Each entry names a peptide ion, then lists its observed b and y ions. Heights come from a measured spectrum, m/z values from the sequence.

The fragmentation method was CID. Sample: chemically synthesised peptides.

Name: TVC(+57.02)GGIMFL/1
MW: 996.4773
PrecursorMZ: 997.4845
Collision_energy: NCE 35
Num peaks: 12
361.154 2 b3
410.211 24 y3
418.175 6 b4
475.197 35 b5
523.295 8 y4
580.316 10 y5
588.281 177 b6
637.338 72 y6
719.321 233 b7
797.368 475 y7
866.390 999 b8
896.437 17 y8

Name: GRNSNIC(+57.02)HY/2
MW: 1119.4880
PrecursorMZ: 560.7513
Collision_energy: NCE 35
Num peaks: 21
182.081 31 y1
208.106 7 b4++
214.130 16 b2
319.140 287 y2
321.670 15 b6++
328.173 6 b3
397.169 12 y6++
401.685 39 b7++
415.205 8 b4
454.190 3 y7++
470.214 999 b8++
479.171 600 y3
529.248 192 b5
532.241 4 y8++
592.255 32 y4
642.332 310 b6
706.298 24 y5
793.330 7 y6
802.362 639 b7
907.373 55 y7
939.421 34 b8

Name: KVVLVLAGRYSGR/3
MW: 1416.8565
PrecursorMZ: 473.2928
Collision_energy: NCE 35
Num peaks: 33
160.090 1 y3++
164.123 1 b3++
175.119 25 y1
220.665 2 b4++
228.171 17 b2
232.140 4 y2
270.199 3 b5++
319.172 15 y3
327.239 13 b3
348.183 20 y6++
362.260 19 b7++
383.701 29 y7++
440.243 106 y8++
440.323 106 b4
468.821 10 b9++
482.236 11 y4
489.778 108 y9++
539.392 22 b5
546.320 237 y10++
550.353 21 b10++
593.869 7 b11++
595.854 583 y11++
638.337 10 y5
645.388 999 y12++
652.476 14 b6
695.358 2 y6
723.513 2 b7
766.395 1 y7
780.534 1 b8
879.480 1 y8
936.635 1 b9
978.548 1 y9
1091.632 1 y10

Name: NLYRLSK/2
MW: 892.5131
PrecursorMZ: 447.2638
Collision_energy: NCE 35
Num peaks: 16
147.113 43 y1
228.134 108 b2
234.145 44 y2
252.169 3 y4++
274.153 5 b4++
333.700 44 y5++
347.229 45 y3
374.211 24 b6++
390.242 264 y6++
391.198 41 b3
503.330 113 y4
547.299 56 b4
660.383 95 b5
666.393 999 y5
747.415 221 b6
779.477 44 y6